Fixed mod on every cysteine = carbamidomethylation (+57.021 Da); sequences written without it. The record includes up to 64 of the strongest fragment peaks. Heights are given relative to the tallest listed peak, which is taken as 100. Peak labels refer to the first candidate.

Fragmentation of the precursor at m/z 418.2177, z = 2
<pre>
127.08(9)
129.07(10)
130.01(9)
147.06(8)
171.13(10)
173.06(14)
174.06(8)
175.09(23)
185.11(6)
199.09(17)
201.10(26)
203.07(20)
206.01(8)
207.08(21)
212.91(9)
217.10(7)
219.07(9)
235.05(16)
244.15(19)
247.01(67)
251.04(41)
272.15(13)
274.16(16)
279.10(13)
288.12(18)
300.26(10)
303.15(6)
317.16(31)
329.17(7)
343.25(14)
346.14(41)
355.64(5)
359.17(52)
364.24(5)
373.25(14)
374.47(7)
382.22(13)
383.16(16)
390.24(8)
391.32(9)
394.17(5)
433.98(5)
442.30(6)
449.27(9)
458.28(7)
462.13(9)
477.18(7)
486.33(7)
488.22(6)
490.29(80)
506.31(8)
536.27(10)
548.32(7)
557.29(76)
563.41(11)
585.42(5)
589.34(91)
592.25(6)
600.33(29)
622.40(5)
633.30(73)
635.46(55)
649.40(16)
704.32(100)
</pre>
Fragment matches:
175.09 y(1) +R
288.12 y(2) +L
359.17 y(3) +A
490.29 y(4) +M
589.34 y(5) +V
704.32 y(6) +D
247.01 b(2) +MD
346.14 b(3) +V
477.18 b(4) +M
548.32 b(5) +A
219.07 a(2)
Suggested sequence: MDVMALR [0.90]
Elemental formula: C34H62N10O10S2
Theoretical neutral mass: 834.4092 Da
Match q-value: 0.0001
Protein match: Eukaryotic peptide chain release factor subunit 1 (CGC20_32520, A0A3Q8IQ17)
Organism: Leishmania donovani
Neutral mass: 834.421 Da

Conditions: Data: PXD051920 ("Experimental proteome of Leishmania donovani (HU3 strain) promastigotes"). Species of origin: Leishmania donovani. Sample conditions: strain: HU3; material: promastigote cells; time: mid-logarithmic growth phase; medium: RPMI with 10% fetal bovine serum and hemin. Peptides were produced with trypsin as the protease. The instrument in this experiment was LTQ Orbitrap Velos. Fragment masses are of low resolution, good to about 0.5 m/z.